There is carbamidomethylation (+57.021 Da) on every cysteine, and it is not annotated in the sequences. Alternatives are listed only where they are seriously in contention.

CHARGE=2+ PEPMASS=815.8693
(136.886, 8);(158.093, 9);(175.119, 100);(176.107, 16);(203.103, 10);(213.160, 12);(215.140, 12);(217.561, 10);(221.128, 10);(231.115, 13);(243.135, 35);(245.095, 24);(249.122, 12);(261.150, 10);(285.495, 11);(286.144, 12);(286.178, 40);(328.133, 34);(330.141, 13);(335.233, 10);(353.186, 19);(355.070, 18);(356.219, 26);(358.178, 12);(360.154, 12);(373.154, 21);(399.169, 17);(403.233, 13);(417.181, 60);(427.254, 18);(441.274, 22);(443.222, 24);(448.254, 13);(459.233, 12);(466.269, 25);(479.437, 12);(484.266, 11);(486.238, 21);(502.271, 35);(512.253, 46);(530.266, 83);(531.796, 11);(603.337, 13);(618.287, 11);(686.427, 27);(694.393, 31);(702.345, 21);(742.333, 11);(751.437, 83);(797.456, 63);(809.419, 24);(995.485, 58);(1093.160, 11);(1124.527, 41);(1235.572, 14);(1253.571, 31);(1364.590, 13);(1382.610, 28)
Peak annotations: y1-NH3 158.093, y1 175.119, a2 221.128, b2-H2O 231.115, b2 249.122, b3-H2O 360.154, y3 403.233, y10-H2O++ 618.287, y5 694.393, y12++ 742.333, y6 809.419, y8 995.485, y9 1124.527, y10-H2O 1235.572, y10 1253.571, y11-H2O 1364.590, y11 1382.610
Possible identities:
1) FTEEEGEDYKLDR | 99%
Mods: none | Monoisotopic mass: 1629.7158 Da | Precursor mass error: +5.0 ppm | Intensity explained: 30% | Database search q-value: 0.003 | Observed mass: 1629.724 Da | Order not fixed by the main ion series: G6-E7, Y9-K10, L11-D12

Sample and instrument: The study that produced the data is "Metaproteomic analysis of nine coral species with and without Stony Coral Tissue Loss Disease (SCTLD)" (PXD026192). Coral skeleton with tissue was lysed in 5% SDS by brushing and tip sonication, then reduced (DTT), alkylated (CAA) and trypsin-digested on micro S-traps; label-free bottom-up LC-MS/MS on an Orbitrap Fusion Lumos. Proteolytic enzyme: trypsin. Data were collected on Orbitrap Fusion Lumos.